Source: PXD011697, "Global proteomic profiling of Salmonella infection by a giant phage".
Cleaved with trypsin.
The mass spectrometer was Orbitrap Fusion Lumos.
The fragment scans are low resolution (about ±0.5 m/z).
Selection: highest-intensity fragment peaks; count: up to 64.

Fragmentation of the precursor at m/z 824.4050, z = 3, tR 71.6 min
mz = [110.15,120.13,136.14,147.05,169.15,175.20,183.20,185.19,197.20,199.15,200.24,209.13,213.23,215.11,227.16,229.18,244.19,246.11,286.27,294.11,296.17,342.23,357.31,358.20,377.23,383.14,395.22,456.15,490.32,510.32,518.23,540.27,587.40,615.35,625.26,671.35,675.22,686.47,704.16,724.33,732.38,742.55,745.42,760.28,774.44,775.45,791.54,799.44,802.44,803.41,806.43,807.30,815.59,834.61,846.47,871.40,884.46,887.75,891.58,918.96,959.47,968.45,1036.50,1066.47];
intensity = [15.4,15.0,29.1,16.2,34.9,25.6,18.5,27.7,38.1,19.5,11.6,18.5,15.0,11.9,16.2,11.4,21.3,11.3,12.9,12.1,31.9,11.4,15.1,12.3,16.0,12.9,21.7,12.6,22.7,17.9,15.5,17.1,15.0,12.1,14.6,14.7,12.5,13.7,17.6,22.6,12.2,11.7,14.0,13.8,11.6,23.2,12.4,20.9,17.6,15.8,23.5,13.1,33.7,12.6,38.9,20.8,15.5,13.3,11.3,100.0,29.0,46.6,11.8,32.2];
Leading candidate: EPIPVVPAAHYTC(+57.02)GGVVVDDYGR
Match confidence: 99%
Precursor error: -0.8 ppm
Cleavages seen: 13 of 22
Stretches of unproven order: E1-P2, P4-V5, H10-C13, G15-V17, Y21-G22
Assignments: y1 (175.20); y3 (395.22); y4 (510.32); y5 (625.26); y6 (724.33); y9++ (490.32); y10 (1036.50); y14++ (799.44); y17++ (918.96); y18++ (968.45); y20++ (1066.47); b2 (227.16); b7 (732.38); y2-NH3 (215.11); y3-H2O (377.23); y7-NH3 (806.43); b2-H2O (209.13); b5-H2O (518.23); a2 (199.15); b15++ or a8 (775.45); imm(H) (110.15); imm(Y) (136.14); y7-NH3 isotope (807.30)